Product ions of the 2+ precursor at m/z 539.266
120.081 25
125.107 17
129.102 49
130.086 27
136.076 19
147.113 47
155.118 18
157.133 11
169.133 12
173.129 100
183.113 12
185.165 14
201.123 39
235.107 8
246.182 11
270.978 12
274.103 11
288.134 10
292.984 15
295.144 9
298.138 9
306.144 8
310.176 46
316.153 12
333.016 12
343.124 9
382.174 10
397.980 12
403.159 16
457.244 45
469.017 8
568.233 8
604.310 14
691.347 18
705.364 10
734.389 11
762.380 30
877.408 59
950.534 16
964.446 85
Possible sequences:
#1 LSDASFFYK | 0.99
Molecular formula: C52H72N10O15 | Calculated mass: 1076.5179 Da | Explained intensity: 77% | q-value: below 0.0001
Fragment annotation: 173.129: a2; 964.446: y8; 877.408: y7; 129.102: y1-H2O; 147.113: y1; 310.176: y2; 457.244: y3; 201.123: b2; 762.380: y6; 130.086: y1-NH3; 120.081: imm F; 136.076: imm Y; 691.347: y5; 604.310: y4; 183.113: b2-H2O; 316.153: b3; 274.103: internal SDA; 288.134: internal ASF-H2O; 382.174: internal SFF; 298.138: b3-H2O; 295.144: internal FF; 235.107: internal SF; 306.144: internal ASF

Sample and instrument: Origin (species): Bacillus subtilis subsp. subtilis str. 168. Conditions of this sample: strain: 168. Protein digestion was performed with trypsin. The peptides were measured on Q Exactive.